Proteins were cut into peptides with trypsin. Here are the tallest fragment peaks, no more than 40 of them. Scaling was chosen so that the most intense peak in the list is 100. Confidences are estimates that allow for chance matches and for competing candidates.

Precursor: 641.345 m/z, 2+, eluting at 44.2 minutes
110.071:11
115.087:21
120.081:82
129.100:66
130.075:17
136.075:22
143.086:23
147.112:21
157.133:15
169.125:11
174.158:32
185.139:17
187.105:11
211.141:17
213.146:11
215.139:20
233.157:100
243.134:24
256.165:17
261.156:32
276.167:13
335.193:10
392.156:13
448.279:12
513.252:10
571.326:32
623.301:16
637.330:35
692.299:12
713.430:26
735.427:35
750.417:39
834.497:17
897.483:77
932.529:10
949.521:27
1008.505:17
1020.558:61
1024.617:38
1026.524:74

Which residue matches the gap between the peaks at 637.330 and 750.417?
Taking the difference yields 113.087, in agreement with leucine or isoleucine (L/I), residue mass 113.084.

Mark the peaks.
y1 +K 147.112
y5 637.330
y6 +I 750.417
y7 +F 897.483
y8 +E 1026.524
b3 +AAI 256.165
y1-H2O 129.100
y8-H2O 1008.505
a2 115.087
NNY internal 392.156
imm F 120.081
imm Y 136.075

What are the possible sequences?
AAIEFINNYVK
Match confidence: almost certain

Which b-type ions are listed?
b3.

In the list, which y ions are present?
y1, y5, y6, y7 and y8.

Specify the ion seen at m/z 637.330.
Ion: y5. m/z: 637.330. Corresponds to the last 5 residues (NNYVK), charge 1+.